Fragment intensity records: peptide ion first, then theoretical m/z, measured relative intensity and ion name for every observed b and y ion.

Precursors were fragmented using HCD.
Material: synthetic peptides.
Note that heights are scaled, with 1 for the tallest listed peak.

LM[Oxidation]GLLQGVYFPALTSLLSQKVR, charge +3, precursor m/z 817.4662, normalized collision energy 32
```text
175.119 <0.10> [y1]
261.127 <0.28> [b2]
274.187 <0.05> [y2]
318.148 <0.58> [b3]
402.282 <0.06> [y3]
431.232 <0.26> [b4]
516.314 <0.14> [y9^2]
530.341 <0.05> [y4]
544.316 <0.07> [b5]
572.856 <0.07> [y10^2]
617.373 <0.25> [y5]
656.901 <0.56> [y12^2]
672.375 <0.07> [b6]
729.396 <0.08> [b7]
730.457 <0.42> [y6]
811.967 <0.15> [y14^2]
828.465 <0.10> [b8]
843.541 <0.11> [y7]
861.501 <0.05> [y15^2]
890.012 <0.25> [y16^2]
930.573 <0.24> [y8]
954.041 <0.15> [y17^2]
991.528 <0.11> [b9]
1010.583 <0.13> [y18^2]
1031.621 <0.36> [y9]
1095.636 <0.12> [y20^2]
1138.597 <0.09> [b10]
1144.705 <0.14> [y10]
1215.742 <0.08> [y11]
1312.795 <1.00> [y12]
1459.863 <0.16> [y13]
1622.927 <0.12> [y14]
```

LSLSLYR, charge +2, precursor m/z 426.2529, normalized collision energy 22
```text
175.119 <0.03> [y1]
201.123 <0.48> [b2]
314.207 <0.02> [b3]
326.195 <0.13> [y5^2]
338.182 <0.08> [y2]
369.711 <0.01> [y6^2]
401.239 <0.02> [b4]
451.266 <0.16> [y3]
514.324 <0.01> [b5]
538.298 <0.70> [y4]
651.382 <1.00> [y5]
738.414 <0.78> [y6]
```

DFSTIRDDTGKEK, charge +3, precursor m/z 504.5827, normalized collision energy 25
```text
147.113 <0.03> [y1]
263.103 <0.13> [b2]
276.155 <0.01> [y2]
281.663 <0.01> [y5^2]
339.177 <0.01> [y6^2]
350.135 <0.01> [b3]
461.272 <0.01> [y4]
474.741 <0.01> [y8^2]
531.283 <0.04> [y9^2]
562.320 <0.02> [y5]
581.807 <0.12> [y10^2]
625.323 <1.00> [y11^2]
683.318 <0.02> [b12^2]
698.857 <0.02> [y12^2]
```

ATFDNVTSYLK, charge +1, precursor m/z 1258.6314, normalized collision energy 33
```text
147.113 <0.15> [y1]
173.092 <0.11> [b2]
260.197 <0.31> [y2]
423.260 <0.21> [y3]
435.187 <0.23> [b4]
510.292 <0.79> [y4]
549.230 <0.34> [b5]
611.340 <1.00> [y5]
648.299 <0.59> [b6]
710.408 <0.16> [y6]
749.346 <0.20> [b7]
824.451 <0.32> [y7]
939.478 <0.11> [y8]
```

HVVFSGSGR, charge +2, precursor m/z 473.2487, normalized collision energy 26
```text
175.119 <0.01> [y1]
232.140 <0.01> [y2]
237.135 <0.57> [b2]
305.651 <0.01> [y6^2]
336.203 <0.08> [b3]
376.194 <0.02> [y4]
404.719 <0.01> [y8^2]
463.226 <0.07> [y5]
483.271 <0.02> [b4]
570.303 <0.01> [b5]
610.294 <0.23> [y6]
709.363 <1.00> [y7]
714.357 <0.01> [b7]
771.378 <0.01> [b8]
808.431 <0.22> [y8]
```

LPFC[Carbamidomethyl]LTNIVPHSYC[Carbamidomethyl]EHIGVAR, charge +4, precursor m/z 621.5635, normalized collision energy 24
```text
175.119 <0.01> [y1]
211.144 <0.05> [b2]
246.156 <0.01> [y2]
326.698 <0.02> [y6^2]
358.213 <0.02> [b3]
402.246 <0.09> [y4]
443.544 <0.01> [y11^3]
475.895 <0.37> [y12^3]
508.917 <0.04> [y13^3]
515.330 <0.04> [y5]
518.243 <0.02> [b4]
552.766 <0.01> [y9^2]
584.626 <0.01> [y15^3]
596.282 <0.05> [y10^2]
618.309 <0.04> [y16^3]
631.327 <0.01> [b5]
646.845 <0.01> [b11^2]
652.389 <0.01> [y6]
656.004 <0.04> [y17^3]
656.975 <0.05> [b16^3]
664.812 <0.08> [y11^2]
690.361 <0.01> [b12^2]
694.669 <0.03> [b17^3]
709.347 <0.07> [y18^3]
713.338 <1.00> [y12^2]
732.375 <0.01> [b6]
758.370 <0.09> [y19^3]
762.872 <0.04> [y13^2]
790.721 <0.03> [y20^3]
819.414 <0.01> [y14^2]
846.418 <0.17> [b7]
876.436 <0.01> [y15^2]
916.429 <0.01> [b15^2]
926.960 <0.02> [y16^2]
941.462 <0.01> [y8]
959.502 <0.19> [b8]
983.502 <0.01> [y17^2]
984.958 <0.01> [b16^2]
1058.570 <0.06> [b9]
1191.557 <0.02> [y10]
1328.616 <0.01> [y11]
1425.669 <0.01> [y12]
```

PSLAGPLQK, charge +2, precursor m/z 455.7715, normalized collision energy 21
```text
147.113 <0.14> [y1]
185.092 <0.60> [b2]
275.171 <0.06> [y2]
298.176 <0.30> [b3]
363.729 <0.05> [y7^2]
369.213 <0.35> [b4]
426.235 <0.06> [b5]
485.308 <0.16> [y4]
523.287 <0.02> [b6]
542.330 <0.75> [y5]
613.367 <0.87> [y6]
636.372 <0.09> [b7]
726.451 <0.99> [y7]
764.430 <0.13> [b8]
813.483 <1.00> [y8]
```

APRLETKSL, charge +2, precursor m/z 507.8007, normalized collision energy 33
```text
132.102 <0.46> [y1]
219.134 <0.58> [y2]
398.737 <0.22> [b7^2]
442.253 <0.93> [b8^2]
567.325 <0.45> [b5]
668.373 <0.67> [b6]
796.468 <1.00> [b7]
```

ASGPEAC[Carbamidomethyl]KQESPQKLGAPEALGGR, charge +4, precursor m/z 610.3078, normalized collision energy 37
```text
159.076 <0.23> [b2]
175.119 <0.16> [y1]
201.627 <0.04> [y4^2]
216.098 <0.02> [b3]
232.140 <0.05> [y2]
289.162 <0.78> [y3]
313.151 <0.06> [b4]
350.193 <0.54> [y7^2]
385.711 <0.01> [y8^2]
402.246 <0.55> [y4]
431.914 <0.02> [y13^3]
442.193 <0.08> [b5]
473.283 <0.92> [y5]
513.230 <0.03> [b6]
529.732 <0.01> [b10^2]
534.812 <0.11> [y11^2]
573.248 <0.01> [b11^2]
602.326 <0.45> [y6]
647.367 <0.17> [y13^2]
666.346 <0.04> [y19^3]
673.261 <0.01> [b7]
690.883 <0.09> [y14^2]
699.378 <0.94> [y7]
709.360 <0.03> [y20^3]
736.364 <0.02> [b22^3]
741.711 <0.03> [y21^3]
749.851 <0.01> [b14^2]
755.405 <0.05> [y15^2]
760.718 <0.03> [y22^3]
770.416 <0.14> [y8]
789.729 <0.01> [y23^3]
801.356 <0.04> [b8]
806.393 <0.01> [b15^2]
819.434 <0.05> [y16^2]
827.437 <1.00> [y9]
834.904 <0.02> [b16^2]
870.423 <0.03> [b17^2]
883.481 <0.06> [y17^2]
929.415 <0.05> [b9]
940.521 <0.52> [y10]
963.497 <0.05> [y18^2]
999.015 <0.04> [y19^2]
1058.457 <0.05> [b10]
1063.537 <0.02> [y20^2]
1068.616 <0.17> [y11]
1145.489 <0.03> [b11]
1196.675 <0.02> [y12]
1293.727 <0.04> [y13]
1370.600 <0.01> [b13]
1380.759 <0.02> [y14]
```

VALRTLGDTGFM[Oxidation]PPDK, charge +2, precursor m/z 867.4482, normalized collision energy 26
```text
147.113 <0.10> [y1]
359.193 <0.02> [y3]
440.298 <0.04> [b4]
456.245 <1.00> [y4]
603.281 <0.09> [y5]
639.829 <0.04> [b12^2]
654.430 <0.03> [b6]
794.395 <0.03> [b15^2]
807.371 <0.04> [y7]
826.478 <0.56> [b8]
908.418 <0.31> [y8]
1131.616 <0.12> [b11]
1278.651 <0.64> [b12]
```

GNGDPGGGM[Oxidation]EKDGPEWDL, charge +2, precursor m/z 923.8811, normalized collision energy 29
```text
172.072 <0.11> [b2]
229.093 <0.05> [b3]
247.129 <0.05> [y2]
344.120 <0.09> [b4]
433.208 <0.09> [y3]
441.173 <0.04> [b5]
498.194 <0.02> [b6]
555.216 <0.03> [b7]
612.237 <0.01> [b8]
659.304 <0.05> [y5]
707.781 <0.02> [b15^2]
716.325 <0.05> [y6]
752.325 <1.00> [y14^2]
800.820 <0.04> [b16^2]
809.838 <0.01> [y15^2]
858.334 <0.04> [b17^2]
888.315 <0.01> [b10]
959.447 <0.07> [y8]
1088.490 <0.05> [y9]
1131.437 <0.03> [b12]
1188.459 <0.02> [b13]
1292.546 <0.04> [y11]
1349.568 <0.04> [y12]
1406.589 <0.07> [y13]
1414.554 <0.03> [b15]
1503.642 <0.13> [y14]
```

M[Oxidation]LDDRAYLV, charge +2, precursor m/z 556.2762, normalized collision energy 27
```text
118.086 <0.19> [y1]
231.170 <0.30> [y2]
261.127 <0.10> [b2]
359.663 <0.07> [b6^2]
376.154 <0.04> [b3]
441.195 <0.35> [b7^2]
497.737 <0.16> [b8^2]
621.372 <0.02> [y5]
647.282 <0.01> [b5]
718.319 <0.20> [b6]
736.399 <0.08> [y6]
851.426 <0.49> [y7]
881.382 <1.00> [b7]
964.510 <0.10> [y8]
994.466 <0.38> [b8]
```

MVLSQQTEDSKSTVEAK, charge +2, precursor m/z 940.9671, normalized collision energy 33
```text
147.113 <0.17> [y1]
218.150 <0.40> [y2]
231.116 <1.00> [b2]
344.200 <0.35> [b3]
347.193 <0.24> [y3]
431.232 <0.07> [b4]
547.309 <0.14> [y5]
559.291 <0.08> [b5]
634.341 <0.36> [y6]
762.436 <0.09> [y7]
769.371 <0.33> [y14^2]
825.913 <0.51> [y15^2]
849.468 <0.31> [y8]
875.447 <0.09> [y16^2]
964.495 <0.21> [y9]
1093.537 <0.23> [y10]
1194.585 <0.41> [y11]
1322.643 <0.30> [y12]
1537.734 <0.18> [y14]
```

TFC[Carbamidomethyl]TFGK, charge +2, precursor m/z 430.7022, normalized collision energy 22
```text
147.113 <0.02> [y1]
204.134 <0.04> [y2]
249.123 <0.21> [b2]
306.644 <0.03> [y5^2]
351.203 <0.05> [y3]
380.178 <0.14> [y6^2]
409.154 <0.03> [b3]
452.250 <0.11> [y4]
510.202 <0.01> [b4]
612.281 <1.00> [y5]
714.292 <0.01> [b6]
759.349 <0.14> [y6]
```